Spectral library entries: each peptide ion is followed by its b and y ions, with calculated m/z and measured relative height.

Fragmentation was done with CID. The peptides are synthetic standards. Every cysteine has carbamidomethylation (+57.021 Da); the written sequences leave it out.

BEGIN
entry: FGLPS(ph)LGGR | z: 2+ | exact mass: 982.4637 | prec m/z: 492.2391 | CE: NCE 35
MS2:
175.1190: 16.0 = y1;
201.6266: 3.0 = y4^2;
205.0972: 27.0 = b2;
232.1404: 6.0 = y2;
285.1258: 12.0 = y5^2;
289.1619: 10.0 = y3;
318.1812: 47.0 = b3;
333.6522: 53.0 = y6^2;
390.1942: 18.0 = y7^2;
402.2459: 11.0 = y4;
415.2340: 5.0 = b4;
418.7049: 6.0 = y8^2;
569.2443: 20.0 = y5;
582.2324: 2.0 = b5;
666.2971: 100.0 = y6;
695.3164: 4.0 = b6;
752.3379: 1.0 = b7;
779.3811: 2.0 = y7;
809.3593: 2.0 = b8;
836.4026: 8.0 = y8
END

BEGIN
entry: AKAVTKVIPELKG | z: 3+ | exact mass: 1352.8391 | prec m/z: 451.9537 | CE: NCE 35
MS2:
136.0919: 1.0 = b3^2;
185.6261: 8.0 = b4^2;
200.1394: 10.0 = b2;
204.1343: 5.0 = y2;
236.1499: 6.0 = b5^2;
271.1765: 4.0 = b3;
272.1605: 27.0 = y5^2;
300.1974: 21.0 = b6^2;
317.2183: 22.0 = y3;
328.7025: 15.0 = y6^2;
349.7316: 10.0 = b7^2;
370.2449: 15.0 = b4;
378.2367: 6.0 = y7^2;
406.2737: 55.0 = b8^2;
442.2842: 35.0 = y8^2;
446.2609: 33.0 = y4;
471.2926: 9.0 = b5;
492.8080: 11.0 = y9^2;
519.3213: 23.0 = b10^2;
542.3422: 14.0 = y10^2;
543.3137: 100.0 = y5;
575.8633: 12.0 = b11^2;
577.8608: 97.0 = y11^2;
599.3875: 22.0 = b6;
639.9108: 9.0 = b12^2;
641.9083: 6.0 = y12^2;
656.3978: 11.0 = y6;
698.4559: 9.0 = b7;
755.4662: 6.0 = y7;
811.5400: 8.0 = b8
END

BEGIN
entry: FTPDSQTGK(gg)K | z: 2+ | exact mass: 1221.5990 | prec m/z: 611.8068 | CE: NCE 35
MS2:
249.1234: 2.0 = b2;
446.2722: 2.0 = y3;
461.2031: 3.0 = b4;
487.7487: 100.0 = y8^2;
538.7540: 3.0 = b9^2;
547.3198: 2.0 = y4;
762.4105: 3.0 = y6;
877.4374: 1.0 = y7;
974.4902: 14.0 = y8;
1076.5007: 1.0 = b9
END